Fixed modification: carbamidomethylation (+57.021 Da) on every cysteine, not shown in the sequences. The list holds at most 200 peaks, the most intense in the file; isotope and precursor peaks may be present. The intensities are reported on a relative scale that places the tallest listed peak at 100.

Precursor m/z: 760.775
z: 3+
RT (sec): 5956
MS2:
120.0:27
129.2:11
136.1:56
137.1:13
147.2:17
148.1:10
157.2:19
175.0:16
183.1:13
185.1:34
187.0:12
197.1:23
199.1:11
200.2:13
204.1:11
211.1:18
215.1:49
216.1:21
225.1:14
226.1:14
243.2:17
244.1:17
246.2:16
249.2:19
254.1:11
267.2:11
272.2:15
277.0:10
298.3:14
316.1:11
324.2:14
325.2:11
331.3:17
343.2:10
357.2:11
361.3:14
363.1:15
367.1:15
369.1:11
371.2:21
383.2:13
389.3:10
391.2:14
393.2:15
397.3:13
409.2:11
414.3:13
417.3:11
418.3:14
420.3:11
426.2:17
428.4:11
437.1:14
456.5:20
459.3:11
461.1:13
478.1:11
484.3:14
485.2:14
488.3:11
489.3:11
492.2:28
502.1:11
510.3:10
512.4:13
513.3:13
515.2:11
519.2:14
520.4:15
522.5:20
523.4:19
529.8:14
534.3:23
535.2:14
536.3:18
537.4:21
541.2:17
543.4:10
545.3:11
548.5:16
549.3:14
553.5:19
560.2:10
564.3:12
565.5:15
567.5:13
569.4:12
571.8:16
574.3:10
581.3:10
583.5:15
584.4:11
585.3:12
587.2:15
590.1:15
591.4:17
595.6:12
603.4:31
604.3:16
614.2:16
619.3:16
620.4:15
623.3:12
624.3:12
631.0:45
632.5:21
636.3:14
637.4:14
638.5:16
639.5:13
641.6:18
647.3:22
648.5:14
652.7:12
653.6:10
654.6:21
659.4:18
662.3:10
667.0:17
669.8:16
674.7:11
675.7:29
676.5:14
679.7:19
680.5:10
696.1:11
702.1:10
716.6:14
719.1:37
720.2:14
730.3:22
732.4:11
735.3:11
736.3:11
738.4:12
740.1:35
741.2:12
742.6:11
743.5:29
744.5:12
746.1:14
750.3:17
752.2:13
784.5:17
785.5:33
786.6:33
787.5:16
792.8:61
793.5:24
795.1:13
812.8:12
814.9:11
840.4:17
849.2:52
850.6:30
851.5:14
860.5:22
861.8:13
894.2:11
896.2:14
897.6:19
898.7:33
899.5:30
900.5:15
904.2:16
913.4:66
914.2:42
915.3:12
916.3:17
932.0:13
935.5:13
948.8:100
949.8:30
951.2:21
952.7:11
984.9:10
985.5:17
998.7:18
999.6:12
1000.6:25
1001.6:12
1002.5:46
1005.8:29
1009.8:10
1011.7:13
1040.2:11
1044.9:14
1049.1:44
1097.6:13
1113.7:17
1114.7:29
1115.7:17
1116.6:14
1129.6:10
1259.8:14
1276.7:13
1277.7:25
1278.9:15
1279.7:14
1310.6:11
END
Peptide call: SPSLAQLFSPRPVVAGALASLAK, probability 0.99
Modifications: none | Calculated mass: 2279.3002 Da | Bond coverage: 13 of 22 | Protein's organism: Toxoplasma gondii
Peaks accounted for: 147.2 -> y1; 331.3 -> y3; 418.3 -> y4; 489.3 -> y5; 730.3 -> y8; 675.7 -> y14++; 719.1 -> y15++; 792.8 -> y16++; 849.2 -> y17++; 948.8 -> y19++; 1049.1 -> y21++; 185.1 -> b2; 272.2 -> b3; 641.6 -> b12++; 932.0 -> b19++; 913.4 -> y18++ or b9-H2O; 120.0 -> immonium F

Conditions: The sample derives from Toxoplasma gondii. Protease: trypsin. Spectrometer: Orbitrap Eclipse. Fragment m/z values are accurate only to about 0.5.